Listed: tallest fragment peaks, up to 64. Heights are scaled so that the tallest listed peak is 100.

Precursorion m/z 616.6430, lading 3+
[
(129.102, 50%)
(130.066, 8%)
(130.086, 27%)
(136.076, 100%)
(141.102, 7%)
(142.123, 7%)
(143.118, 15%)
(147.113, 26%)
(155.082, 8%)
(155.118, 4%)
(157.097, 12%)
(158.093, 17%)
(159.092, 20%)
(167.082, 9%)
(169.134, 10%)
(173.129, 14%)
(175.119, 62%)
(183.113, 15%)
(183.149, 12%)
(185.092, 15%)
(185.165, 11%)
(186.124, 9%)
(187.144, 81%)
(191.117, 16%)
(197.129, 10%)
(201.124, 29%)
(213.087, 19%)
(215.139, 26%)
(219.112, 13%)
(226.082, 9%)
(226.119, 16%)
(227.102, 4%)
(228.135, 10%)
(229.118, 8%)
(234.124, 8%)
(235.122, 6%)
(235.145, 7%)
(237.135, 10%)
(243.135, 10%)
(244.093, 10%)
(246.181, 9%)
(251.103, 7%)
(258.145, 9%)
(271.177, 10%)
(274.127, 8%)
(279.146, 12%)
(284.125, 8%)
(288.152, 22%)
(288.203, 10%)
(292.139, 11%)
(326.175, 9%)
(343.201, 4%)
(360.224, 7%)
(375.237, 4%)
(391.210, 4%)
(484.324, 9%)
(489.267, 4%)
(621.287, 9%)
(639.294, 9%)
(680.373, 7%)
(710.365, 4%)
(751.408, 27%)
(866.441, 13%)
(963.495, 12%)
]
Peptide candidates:
  GPHVTM(ox)VFPDAGTFSIR (0.99)
Chemical formula: C83H126N22O24S
Monoisotopic mass: 1846.9036 Da
Mass error: +1.9 ppm
Matched intensity: 23%
Observed mass: 1846.907 Da
Interpreted peaks:
[
(129.102, 50%) = ?
(130.066, 8%) = ?
(130.086, 27%) = ?
(136.076, 100%) = ?
(141.102, 7%) = ?
(142.123, 7%) = ?
(143.118, 15%) = ?
(147.113, 26%) = ?
(155.082, 8%) = b2
(155.118, 4%) = ?
(157.097, 12%) = ?
(158.093, 17%) = y1-NH3
(159.092, 20%) = ?
(167.082, 9%) = ?
(169.134, 10%) = ?
(173.129, 14%) = ?
(175.119, 62%) = y1
(183.113, 15%) = ?
(183.149, 12%) = ?
(185.092, 15%) = ?
(185.165, 11%) = ?
(186.124, 9%) = ?
(187.144, 81%) = ?
(191.117, 16%) = ?
(197.129, 10%) = ?
(201.124, 29%) = ?
(213.087, 19%) = ?
(215.139, 26%) = ?
(219.112, 13%) = ?
(226.082, 9%) = ?
(226.119, 16%) = ?
(227.102, 4%) = ?
(228.135, 10%) = ?
(229.118, 8%) = ?
(234.124, 8%) = ?
(235.122, 6%) = ?
(235.145, 7%) = ?
(237.135, 10%) = ?
(243.135, 10%) = ?
(244.093, 10%) = internal DAG
(246.181, 9%) = ?
(251.103, 7%) = ?
(258.145, 9%) = ?
(271.177, 10%) = y2-NH3
(274.127, 8%) = b3-H2O
(279.146, 12%) = ?
(284.125, 8%) = internal PDA
(288.152, 22%) = ?
(288.203, 10%) = y2
(292.139, 11%) = b3
(326.175, 9%) = ?
(343.201, 4%) = ?
(360.224, 7%) = ?
(375.237, 4%) = y3
(391.210, 4%) = b4
(484.324, 9%) = ?
(489.267, 4%) = ?
(621.287, 9%) = b6-H2O
(639.294, 9%) = b6
(680.373, 7%) = y6
(710.365, 4%) = ?
(751.408, 27%) = y7
(866.441, 13%) = y8
(963.495, 12%) = y9
]

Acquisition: The sample was taken from Homo sapiens. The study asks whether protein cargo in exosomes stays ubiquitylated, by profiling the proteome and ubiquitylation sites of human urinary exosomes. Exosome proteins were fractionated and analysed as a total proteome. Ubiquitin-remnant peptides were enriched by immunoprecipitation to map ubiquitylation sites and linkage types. The sample: material: urinary exosomes. Digest: trypsin. Precursors were fragmented using HCD.